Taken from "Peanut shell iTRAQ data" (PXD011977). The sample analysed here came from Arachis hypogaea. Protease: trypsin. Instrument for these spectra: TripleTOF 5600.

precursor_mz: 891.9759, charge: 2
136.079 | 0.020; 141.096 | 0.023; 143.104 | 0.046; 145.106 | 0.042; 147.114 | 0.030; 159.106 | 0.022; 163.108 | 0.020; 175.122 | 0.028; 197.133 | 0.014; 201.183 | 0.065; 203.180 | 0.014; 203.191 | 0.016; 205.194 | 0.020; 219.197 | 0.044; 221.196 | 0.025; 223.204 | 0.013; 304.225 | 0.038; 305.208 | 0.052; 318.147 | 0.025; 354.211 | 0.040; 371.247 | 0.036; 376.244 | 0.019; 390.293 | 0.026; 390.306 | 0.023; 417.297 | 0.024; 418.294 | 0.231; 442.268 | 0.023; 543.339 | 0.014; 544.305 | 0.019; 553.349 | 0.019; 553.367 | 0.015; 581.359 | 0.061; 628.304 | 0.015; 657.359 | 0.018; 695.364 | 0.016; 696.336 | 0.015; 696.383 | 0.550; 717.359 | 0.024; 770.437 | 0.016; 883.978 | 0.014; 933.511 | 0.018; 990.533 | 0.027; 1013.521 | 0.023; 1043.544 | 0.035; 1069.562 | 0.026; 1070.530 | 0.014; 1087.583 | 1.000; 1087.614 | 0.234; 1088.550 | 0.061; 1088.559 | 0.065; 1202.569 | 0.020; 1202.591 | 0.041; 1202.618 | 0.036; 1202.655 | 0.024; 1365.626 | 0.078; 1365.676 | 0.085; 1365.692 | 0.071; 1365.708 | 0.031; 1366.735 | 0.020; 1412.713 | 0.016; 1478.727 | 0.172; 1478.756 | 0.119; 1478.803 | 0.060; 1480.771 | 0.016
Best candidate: [+304.2054]-LYDPGYLNTAPVR
Probability correct: 0.99
Modified residues: an iTRAQ 8-plex tag on the N-terminus | Elemental formula: C75[13C]7H127N20[15N]O23 | Theoretical neutral mass: 1781.9619 Da | Mass error: -13.8 ppm | Matched intensity: 56% | Order not fixed by the main ion series: N8-T9, P11-V12
Fragment matches: [(175.12, "y1"), (354.21, "y3-17"), (371.25, "y3"), (390.31, "a1"), (418.29, "b1"), (442.27, "y4"), (544.31, "y10^2"), (553.37, "a2"), (581.36, "b2"), (657.36, "y6"), (696.38, "b3"), (770.44, "y7"), (933.51, "y8"), (990.53, "y9"), (1013.52, "b6"), (1069.56, "y10-18"), (1087.58, "y10"), (1202.62, "y11"), (1365.68, "y12"), (1412.71, "b10")]